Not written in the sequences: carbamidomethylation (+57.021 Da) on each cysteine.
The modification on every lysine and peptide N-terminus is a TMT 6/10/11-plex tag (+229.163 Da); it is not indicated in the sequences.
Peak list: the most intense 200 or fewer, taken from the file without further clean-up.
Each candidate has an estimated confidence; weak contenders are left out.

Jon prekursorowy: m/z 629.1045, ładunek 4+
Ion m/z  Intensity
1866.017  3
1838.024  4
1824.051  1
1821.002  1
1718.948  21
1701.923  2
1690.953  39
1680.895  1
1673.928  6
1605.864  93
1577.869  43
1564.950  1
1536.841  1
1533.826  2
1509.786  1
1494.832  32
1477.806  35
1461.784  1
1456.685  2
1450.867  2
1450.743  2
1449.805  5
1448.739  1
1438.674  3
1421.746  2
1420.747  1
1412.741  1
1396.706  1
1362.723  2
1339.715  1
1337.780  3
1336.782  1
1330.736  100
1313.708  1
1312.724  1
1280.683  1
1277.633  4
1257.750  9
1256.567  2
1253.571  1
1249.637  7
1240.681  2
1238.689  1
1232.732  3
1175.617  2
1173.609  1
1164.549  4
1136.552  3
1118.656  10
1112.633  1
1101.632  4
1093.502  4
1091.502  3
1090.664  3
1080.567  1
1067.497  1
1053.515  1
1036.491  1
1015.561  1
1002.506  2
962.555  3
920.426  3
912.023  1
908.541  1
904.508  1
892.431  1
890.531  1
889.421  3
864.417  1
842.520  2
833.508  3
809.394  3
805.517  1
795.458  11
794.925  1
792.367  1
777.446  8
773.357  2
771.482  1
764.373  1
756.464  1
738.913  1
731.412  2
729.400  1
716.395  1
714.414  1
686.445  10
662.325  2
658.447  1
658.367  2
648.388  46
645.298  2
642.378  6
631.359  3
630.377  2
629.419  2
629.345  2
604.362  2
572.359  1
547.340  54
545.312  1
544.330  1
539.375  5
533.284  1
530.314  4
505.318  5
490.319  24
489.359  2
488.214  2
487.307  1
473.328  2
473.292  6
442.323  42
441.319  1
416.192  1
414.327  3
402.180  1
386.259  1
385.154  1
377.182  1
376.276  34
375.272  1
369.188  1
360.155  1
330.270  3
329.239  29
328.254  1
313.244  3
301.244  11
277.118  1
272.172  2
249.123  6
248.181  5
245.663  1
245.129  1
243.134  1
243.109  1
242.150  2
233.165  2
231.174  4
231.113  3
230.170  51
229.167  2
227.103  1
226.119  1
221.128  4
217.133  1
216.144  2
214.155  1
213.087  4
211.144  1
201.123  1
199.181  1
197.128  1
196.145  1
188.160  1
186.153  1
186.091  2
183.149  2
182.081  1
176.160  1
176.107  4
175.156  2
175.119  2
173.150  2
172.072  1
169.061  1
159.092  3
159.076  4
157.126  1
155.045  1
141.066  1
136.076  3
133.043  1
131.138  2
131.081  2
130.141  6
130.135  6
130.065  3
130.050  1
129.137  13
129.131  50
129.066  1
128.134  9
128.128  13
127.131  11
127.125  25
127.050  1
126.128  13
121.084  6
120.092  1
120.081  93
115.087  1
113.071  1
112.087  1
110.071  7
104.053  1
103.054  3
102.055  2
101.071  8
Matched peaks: y1 +K = 376.276; y2 +N = 490.319; y2 2+ = 245.663; y3 +G = 547.340; y4 +T = 648.388; y5 +F = 795.458; y6 +L = 908.541; y12 = 1680.895; b1 +V = 329.239; b2 +L = 442.323; b3 +P = 539.375; b4 +F = 686.445; b5 +F = 833.508; b6 +E = 962.555; b7 +R = 1118.656; b9 +PD = 1330.736; b10 +F = 1477.806; b11 +Q = 1605.864; b12 +L = 1718.948; b13 +F = 1866.017; y2-NH3 = 473.292; y3-NH3 = 530.314; y4-H2O = 630.377; y4-NH3 = 631.359; y5-H2O = 777.446; y6-H2O = 890.531; y9-H2O = 1280.683; y11-H2O = 1533.826; b7-NH3 = 1101.632; b9-H2O = 1312.724; b9-NH3 = 1313.708; b11-NH3 2+ = 794.925; b12-NH3 = 1701.923; a1 = 301.244; a2 = 414.327; a4 = 658.447; a5 = 805.517; a7 = 1090.664; a10 = 1449.805; a11 = 1577.869; a12 = 1690.953; a13 = 1838.024; int. TG-CO = 131.081; int. TG-H2O = 141.066; int. TG = 159.076; int. GN = 172.072; int. LP-CO = 183.149; int. LP = 211.144; int. PD = 213.087; int. QL-CO = 214.155; int. PF-CO = 217.133; int. FT-CO = 221.128; int. FT-H2O = 231.113; int. QL = 242.150; int. PF = 245.129; int. FT = 249.123; int. FE = 277.118; int. PDF = 360.155; int. RPD = 369.188; int. PDFQ = 488.214; Imm-Q = 101.071; Imm-E = 102.055; Imm-R-NH3 = 112.087; Imm-F = 120.081; intact tag = 230.170; reporter = 126.128; reporter = 127.125; reporter = 127.131; reporter = 128.128; reporter = 128.134; reporter = 129.131; reporter = 129.137; reporter = 130.135; reporter = 130.141; reporter = 131.138; Imm-F iso1 = 121.084; intact tag iso1 = 231.174
First choice: VLPFFERPDFQLFTGNK
Match confidence: 0.99
Also possible: none in contention
PTMs: only the fixed ones
Formula: C115[13C]8H183N25[15N]2O29
Calculated mass: 2512.3884 Da
Precursor error: +0.2 ppm
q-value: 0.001
Species: Homo sapiens
Neutral mass: 2512.389 Da
Order not fixed by the main ion series: P8-D9

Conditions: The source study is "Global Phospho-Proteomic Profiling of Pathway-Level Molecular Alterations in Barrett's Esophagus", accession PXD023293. The sample was obtained from Homo sapiens. Biopsies lysed in 8 M urea, homogenized, reduced/alkylated, trypsin digested, TMT-11plex labelled and pooled; offline reverse-phase fractionation (discovery cohort); TiO2 phosphopeptide enrichment; Easy nLC 1200 nanoflow LC on Q Exactive HF-X, HCD; MaxQuant search. The sample: material: esophageal biopsy; multiplexed: Barrett's esophagus, paired adjacent normal and non-Barrett's control biopsies. The protease used was trypsin. Instrument of acquisition: Q Exactive HF-X. Where isotope peaks gave a fragment's charge, it was converted to its singly charged m/z.